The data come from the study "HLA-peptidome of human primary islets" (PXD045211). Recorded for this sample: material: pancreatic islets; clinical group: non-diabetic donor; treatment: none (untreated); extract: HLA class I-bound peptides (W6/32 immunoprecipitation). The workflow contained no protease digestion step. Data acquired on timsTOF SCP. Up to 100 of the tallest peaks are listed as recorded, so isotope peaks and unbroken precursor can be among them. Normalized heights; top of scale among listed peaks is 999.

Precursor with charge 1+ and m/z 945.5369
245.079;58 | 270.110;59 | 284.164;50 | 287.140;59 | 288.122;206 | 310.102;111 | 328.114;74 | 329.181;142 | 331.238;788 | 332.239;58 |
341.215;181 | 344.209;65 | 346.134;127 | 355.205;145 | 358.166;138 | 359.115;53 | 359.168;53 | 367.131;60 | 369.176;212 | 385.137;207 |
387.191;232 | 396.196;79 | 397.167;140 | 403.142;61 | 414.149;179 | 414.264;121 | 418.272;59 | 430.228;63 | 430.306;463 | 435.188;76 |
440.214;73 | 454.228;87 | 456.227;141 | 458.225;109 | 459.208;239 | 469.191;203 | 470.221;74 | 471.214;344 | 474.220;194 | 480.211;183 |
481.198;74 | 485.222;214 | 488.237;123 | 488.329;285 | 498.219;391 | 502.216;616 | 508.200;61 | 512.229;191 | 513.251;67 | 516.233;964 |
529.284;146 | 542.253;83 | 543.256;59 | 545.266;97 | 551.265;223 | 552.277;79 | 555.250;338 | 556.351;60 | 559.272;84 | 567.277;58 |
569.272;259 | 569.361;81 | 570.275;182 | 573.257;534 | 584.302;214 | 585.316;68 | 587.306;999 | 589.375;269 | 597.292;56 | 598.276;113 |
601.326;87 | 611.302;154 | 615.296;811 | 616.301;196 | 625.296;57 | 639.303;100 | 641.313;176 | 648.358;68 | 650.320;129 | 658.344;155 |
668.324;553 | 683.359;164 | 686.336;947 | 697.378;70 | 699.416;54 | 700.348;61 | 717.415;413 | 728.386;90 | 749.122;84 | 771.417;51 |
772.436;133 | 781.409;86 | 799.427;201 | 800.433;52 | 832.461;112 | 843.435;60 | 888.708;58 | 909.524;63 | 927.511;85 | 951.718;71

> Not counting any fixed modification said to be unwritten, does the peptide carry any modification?
None to report.

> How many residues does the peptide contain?
It has 9 residues.

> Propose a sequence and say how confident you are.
{"LDETGVALK": "99%"}

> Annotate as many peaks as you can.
{"270.110": "int(ETG-H2O)", "288.122": "int(ETG)", "329.181": "int(TGVA)", "331.238": "y3", "332.239": "y3 M+1", "341.215": "int(GVAL)", "358.166": "b3", "359.168": "b3 M+1", "387.191": "int(ETGV)", "403.142": "int(DETG)", "430.306": "y4", "459.208": "b4", "488.237": "a5", "498.219": "b5-H2O", "516.233": "b5", "587.306": "a6", "597.292": "b6-H2O", "615.296": "b6", "616.301": "b6 M+1", "658.344": "a7", "668.324": "b7-H2O", "686.336": "b7", "699.416": "y7-H2O", "717.415": "y7", "781.409": "b8-H2O", "799.427": "b8", "800.433": "b8 M+1", "832.461": "y8", "927.511": "precursor-H2O"}

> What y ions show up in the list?
y3, y4, y7 and y8.

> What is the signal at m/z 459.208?
The ion b4 accounts for m/z 459.208: the first 4 residues (LDET), charge 1+.

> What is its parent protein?
DNA topoisomerase 2-beta (TOP2B, Q02880), residues 300 to 308.

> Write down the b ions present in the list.
b3, b4, b5, b6, b7 and b8.